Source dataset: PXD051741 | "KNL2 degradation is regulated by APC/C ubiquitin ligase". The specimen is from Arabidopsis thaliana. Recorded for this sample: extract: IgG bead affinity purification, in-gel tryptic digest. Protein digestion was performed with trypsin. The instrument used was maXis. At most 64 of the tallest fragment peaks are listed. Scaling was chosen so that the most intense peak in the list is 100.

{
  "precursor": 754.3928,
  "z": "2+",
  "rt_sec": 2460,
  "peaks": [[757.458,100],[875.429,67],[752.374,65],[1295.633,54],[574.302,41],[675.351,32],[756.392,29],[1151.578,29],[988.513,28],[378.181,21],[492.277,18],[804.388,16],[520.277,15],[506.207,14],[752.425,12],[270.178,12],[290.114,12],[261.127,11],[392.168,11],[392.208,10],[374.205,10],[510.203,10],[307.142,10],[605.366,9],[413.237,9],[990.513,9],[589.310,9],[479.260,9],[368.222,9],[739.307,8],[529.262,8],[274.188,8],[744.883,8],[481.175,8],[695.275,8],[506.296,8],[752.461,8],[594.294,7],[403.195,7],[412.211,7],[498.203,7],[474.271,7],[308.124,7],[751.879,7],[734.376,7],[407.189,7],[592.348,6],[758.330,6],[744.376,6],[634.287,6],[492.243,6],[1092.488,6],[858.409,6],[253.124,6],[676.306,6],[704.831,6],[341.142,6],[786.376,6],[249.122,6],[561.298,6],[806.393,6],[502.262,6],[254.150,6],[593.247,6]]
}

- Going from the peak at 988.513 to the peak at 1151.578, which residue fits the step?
  Observed difference: 163.065. Matching residue: tyrosine (Y). Residue mass: 163.063.

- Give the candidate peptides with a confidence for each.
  {"VIGSYLAETPVAC[Carbamidomethyl]K": "99%"}

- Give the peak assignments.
  b3 = 270.178, y2-NH3 = 290.114, y2 = 307.142, int GSY = 308.124, y3 = 378.181, b5-H2O = 502.262, b5 = 520.277, y5 = 574.302, y6 = 675.351, y7-H2O = 786.376, y7 = 804.388, y8-NH3 = 858.409, y8 = 875.429, y9 = 988.513, y10 = 1151.578, y12 = 1295.633

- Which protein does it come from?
  Neurochondrin family protein (At4g32050, A0A654FUU3), residues 410 to 423 (shared; other genes: 3).